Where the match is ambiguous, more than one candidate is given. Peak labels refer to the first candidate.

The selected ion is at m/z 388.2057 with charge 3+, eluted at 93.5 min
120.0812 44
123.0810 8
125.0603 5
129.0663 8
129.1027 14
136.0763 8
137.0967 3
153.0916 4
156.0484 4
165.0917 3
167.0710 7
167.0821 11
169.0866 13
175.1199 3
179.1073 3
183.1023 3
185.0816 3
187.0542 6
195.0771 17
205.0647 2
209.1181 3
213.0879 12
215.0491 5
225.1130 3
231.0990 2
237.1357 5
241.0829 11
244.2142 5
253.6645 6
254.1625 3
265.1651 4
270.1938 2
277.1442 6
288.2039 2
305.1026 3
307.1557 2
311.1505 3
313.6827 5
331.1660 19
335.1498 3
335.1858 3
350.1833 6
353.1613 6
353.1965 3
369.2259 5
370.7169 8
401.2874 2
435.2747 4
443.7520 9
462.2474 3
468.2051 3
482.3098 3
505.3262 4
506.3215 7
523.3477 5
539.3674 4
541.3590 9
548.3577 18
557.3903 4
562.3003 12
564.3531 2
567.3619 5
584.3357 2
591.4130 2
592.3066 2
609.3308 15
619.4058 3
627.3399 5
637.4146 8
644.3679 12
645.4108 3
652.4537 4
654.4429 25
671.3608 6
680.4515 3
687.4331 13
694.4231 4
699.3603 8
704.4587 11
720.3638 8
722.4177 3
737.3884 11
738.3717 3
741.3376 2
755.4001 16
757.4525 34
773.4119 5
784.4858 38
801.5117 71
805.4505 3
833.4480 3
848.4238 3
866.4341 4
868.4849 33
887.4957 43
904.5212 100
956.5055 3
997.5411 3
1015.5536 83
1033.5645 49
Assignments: 120.0812 is imm. F, 231.0990 is a2, 241.0829 is b2-H2O, 254.1625 is internal PR, 270.1938 is internal RL, 435.2747 is y3, 523.3477 is internal PRLR, 548.3577 is y4, 687.4331 is y5-NH3, 704.4587 is y5, 784.4858 is y6-NH3, 801.5117 is y6, 866.4341 is b7-H2O, 887.4957 is y7-NH3, 904.5212 is y7, 1015.5536 is y8-H2O, 1033.5645 is y8
Possible sequences:
1. EECPRLRIF (0.99)
PTMs: none
Chemical formula: C51H83N15O14S
Calculated monoisotopic mass: 1161.5965 Da
Share of listed intensity explained: 48%
Cleavages seen: 6 of 8
Protein match: Scaffold protein ILK (ILK, Q13418)
Organism: Homo sapiens
Observed mass: 1161.595 Da
Stretches of unproven order: R7-F9

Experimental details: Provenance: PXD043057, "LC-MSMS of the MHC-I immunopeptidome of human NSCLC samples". Source species: Homo sapiens. Sample details: material: lung tumor tissue; clinical group: non-small cell lung carcinoma; extract: MHC class I immunoprecipitation (W6/32), eluted peptides. The experiment did not involve protease digestion of the sample. Source instrument: orbitrap.